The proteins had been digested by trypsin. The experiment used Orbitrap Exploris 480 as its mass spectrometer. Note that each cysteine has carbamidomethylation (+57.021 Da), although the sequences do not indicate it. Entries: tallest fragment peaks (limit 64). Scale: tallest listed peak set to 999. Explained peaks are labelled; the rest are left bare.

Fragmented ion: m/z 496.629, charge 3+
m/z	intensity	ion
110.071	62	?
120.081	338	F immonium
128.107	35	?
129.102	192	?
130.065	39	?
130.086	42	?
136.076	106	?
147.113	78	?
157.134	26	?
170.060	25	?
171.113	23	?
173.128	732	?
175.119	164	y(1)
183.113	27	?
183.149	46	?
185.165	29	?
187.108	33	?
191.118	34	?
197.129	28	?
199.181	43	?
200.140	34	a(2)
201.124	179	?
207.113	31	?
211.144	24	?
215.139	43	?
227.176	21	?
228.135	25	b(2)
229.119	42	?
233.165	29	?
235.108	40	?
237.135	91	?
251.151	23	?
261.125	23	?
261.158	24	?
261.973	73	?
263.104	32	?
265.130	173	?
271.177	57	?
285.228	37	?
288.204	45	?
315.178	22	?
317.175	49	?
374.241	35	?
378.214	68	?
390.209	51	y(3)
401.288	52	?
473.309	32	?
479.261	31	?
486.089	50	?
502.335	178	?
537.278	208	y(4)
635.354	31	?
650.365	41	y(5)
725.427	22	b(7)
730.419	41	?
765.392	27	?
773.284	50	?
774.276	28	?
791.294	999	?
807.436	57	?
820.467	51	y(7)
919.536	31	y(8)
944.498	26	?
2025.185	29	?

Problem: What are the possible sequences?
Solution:
* NINKVVGLIFSQR, 0.99

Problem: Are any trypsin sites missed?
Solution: 1 found, after K4.

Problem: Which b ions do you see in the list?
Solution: b2 and b7.